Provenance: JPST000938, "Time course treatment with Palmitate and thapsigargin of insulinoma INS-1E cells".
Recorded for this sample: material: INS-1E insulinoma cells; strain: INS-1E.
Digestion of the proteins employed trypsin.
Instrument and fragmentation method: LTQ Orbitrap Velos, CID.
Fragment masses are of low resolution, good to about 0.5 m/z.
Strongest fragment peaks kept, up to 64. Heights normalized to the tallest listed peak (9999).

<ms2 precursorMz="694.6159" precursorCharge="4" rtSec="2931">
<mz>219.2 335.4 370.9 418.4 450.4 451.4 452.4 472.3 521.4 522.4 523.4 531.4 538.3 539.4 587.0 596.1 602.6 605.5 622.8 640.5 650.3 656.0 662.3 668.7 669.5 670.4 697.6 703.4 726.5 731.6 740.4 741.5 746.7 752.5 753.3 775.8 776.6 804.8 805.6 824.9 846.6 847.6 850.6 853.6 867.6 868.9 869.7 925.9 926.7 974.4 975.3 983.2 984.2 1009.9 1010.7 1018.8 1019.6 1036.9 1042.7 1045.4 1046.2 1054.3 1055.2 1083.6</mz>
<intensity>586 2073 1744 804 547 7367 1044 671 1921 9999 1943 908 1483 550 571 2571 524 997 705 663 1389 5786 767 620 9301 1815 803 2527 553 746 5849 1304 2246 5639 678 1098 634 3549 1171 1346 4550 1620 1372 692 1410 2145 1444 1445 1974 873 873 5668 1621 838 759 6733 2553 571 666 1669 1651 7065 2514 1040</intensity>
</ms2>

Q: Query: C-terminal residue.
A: Lysine, i.e. K.

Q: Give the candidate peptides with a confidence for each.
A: [iTRAQ8plex]-LLAEDPVLDHAEENNAAM[Oxidation]AK[iTRAQ8plex] [99%]

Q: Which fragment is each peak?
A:
| m/z | ion |
|---|---|
| 451.4 | y1 |
| 522.4 | y2 |
| 669.5 | y3 |
| 335.4 | y3^2 |
| 740.4 | y4 |
| 370.9 | y4^2 |
| 867.6 | y13^2 |
| 418.4 | b1 |
| 531.4 | b2 |
| 602.6 | b3 |
| 731.6 | b4 |
| 846.6 | b5 |
| 472.3 | b6^2 |
| 1042.7 | b7 |
| 804.8 | b12^2 |
| 868.9 | b13^2 |
| 925.9 | b14^2 |
| 983.2 | b15^2 |
| 1018.8 | b16^2 |
| 1054.3 | b17^2 |
| 452.4 | y1 iso1 |
| 523.4 | y2 iso1 |
| 670.4 | y3 iso1 |
| 741.5 | y4 iso1 |
| 847.6 | b5 iso1 |